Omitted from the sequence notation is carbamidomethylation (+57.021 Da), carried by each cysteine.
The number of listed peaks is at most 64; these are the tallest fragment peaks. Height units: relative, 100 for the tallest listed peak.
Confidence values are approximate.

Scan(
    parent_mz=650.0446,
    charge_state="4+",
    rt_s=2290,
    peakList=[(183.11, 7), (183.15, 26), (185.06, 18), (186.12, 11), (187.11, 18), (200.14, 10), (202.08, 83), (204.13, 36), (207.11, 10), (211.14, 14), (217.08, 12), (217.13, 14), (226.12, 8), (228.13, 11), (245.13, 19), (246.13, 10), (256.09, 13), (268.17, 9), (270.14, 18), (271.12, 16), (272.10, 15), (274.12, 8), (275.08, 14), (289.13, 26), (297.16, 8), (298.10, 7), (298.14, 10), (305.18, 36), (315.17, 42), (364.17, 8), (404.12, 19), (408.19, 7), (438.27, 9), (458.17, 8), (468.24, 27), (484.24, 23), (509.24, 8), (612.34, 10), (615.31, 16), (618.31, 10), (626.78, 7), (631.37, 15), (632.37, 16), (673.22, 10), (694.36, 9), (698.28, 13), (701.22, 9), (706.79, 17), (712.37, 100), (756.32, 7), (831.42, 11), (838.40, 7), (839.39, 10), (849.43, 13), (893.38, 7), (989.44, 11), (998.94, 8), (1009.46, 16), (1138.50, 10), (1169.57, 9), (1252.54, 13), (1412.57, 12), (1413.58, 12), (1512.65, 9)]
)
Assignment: SNLCKPLGTDVCNECHPFYTGK
Posterior probability: 99%
Modifications: only the fixed ones | Chemical formula: C110H169N31O36S3 | Calculated monoisotopic mass: 2596.1509 Da | Precursor error: -0.6 ppm | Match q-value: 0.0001 | Neutral mass: 2596.149 Da | Order not shown by the fragments: S1-N2, C4-D10, G21-K22
Fragment annotation: y2 (204.13) | y3 (305.18) | y4 (468.24) | y5 (615.31) | y6 (712.37) | y7 (849.43) | y8 (1009.46) | y9 (1138.50) | y10 (1252.54) | y10++ (626.78) | y11 (1412.57) | y11++ (706.79) | y12++ (756.32) | b2 (202.08) | b3 (315.17) | y2-H2O (186.12) | y2-NH3 (187.11) | y6-H2O (694.36) | y7-H2O (831.42) | y11-NH3++ (698.28) | y17-NH3++ (989.44) | b2-NH3 (185.06) | b3-H2O (297.16) | b3-NH3 (298.14) | b4-NH3 (458.17) | internal PL-CO (183.15) | internal NL-CO (200.14) | internal PL (211.14) | internal TD (217.08) | internal PF-CO (217.13) | internal NL (228.13) | internal PF (245.13) | internal LC-CO (246.13) | internal PLG (268.17) | internal LC (274.12) | internal CN (275.08) | internal CK (289.13) | internal CH (298.10) | internal CNE (404.12) | internal PFY (408.19) | internal PLGTD (484.24) | internal PFYT (509.24) | y11 isotope (1413.58)

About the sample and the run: Digestion of the proteins employed trypsin. Spectra were recorded on Q Exactive using HCD fragmentation.